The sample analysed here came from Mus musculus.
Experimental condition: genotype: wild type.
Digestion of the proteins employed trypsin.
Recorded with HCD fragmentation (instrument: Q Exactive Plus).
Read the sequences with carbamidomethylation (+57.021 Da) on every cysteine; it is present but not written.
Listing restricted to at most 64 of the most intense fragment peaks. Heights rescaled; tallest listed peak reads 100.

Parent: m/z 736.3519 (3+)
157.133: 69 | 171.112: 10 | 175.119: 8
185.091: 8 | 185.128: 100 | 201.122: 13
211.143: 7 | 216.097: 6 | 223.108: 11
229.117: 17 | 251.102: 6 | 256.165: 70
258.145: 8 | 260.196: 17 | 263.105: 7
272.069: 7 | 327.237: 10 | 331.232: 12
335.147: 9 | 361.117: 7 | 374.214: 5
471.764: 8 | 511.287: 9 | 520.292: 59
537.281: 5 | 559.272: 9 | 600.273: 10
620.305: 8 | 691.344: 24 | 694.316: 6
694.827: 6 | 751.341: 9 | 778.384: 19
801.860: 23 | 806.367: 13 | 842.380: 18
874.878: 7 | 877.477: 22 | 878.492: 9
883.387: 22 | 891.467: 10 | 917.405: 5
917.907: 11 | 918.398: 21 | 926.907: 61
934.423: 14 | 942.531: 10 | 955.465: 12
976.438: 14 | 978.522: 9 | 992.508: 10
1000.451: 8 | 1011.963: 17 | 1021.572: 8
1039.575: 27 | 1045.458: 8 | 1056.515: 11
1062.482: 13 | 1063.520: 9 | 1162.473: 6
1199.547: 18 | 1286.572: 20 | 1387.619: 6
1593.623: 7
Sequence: ALAVSYTNTSHQQDACEALK
Reliability: confident, 99%
Modified residues: only the fixed ones; Calculated monoisotopic mass: 2206.0324 Da; Mass error: +0.6 ppm; Source protein: PEX5-related protein (Pex5l, Q8C437); Location: 340-359; Species: Mus musculus; Residues whose order the peaks leave open: A1-L2, C16-E17, L19-K20
Fragment matches:
157.133: a2
171.112: internal AV
185.128: b2
216.097: internal TN
223.108: internal SY-28
251.102: internal SY
256.165: b3
258.145: internal AVS
260.196: y2
331.232: y3
361.117: internal ACE
600.273: y10^2
620.305: y5
691.344: y6
694.316: y12^2
751.341: y13^2
801.860: y14^2
806.367: y7
874.878: y15-17^2
883.387: y15^2
917.405: y8-17
917.907: y16-18^2
918.398: y16-17^2
926.907: y16^2
934.423: y8
976.438: y17^2
1011.963: y18^2
1045.458: y9-17
1062.482: y9
1199.547: y10
1286.572: y11
1387.619: y12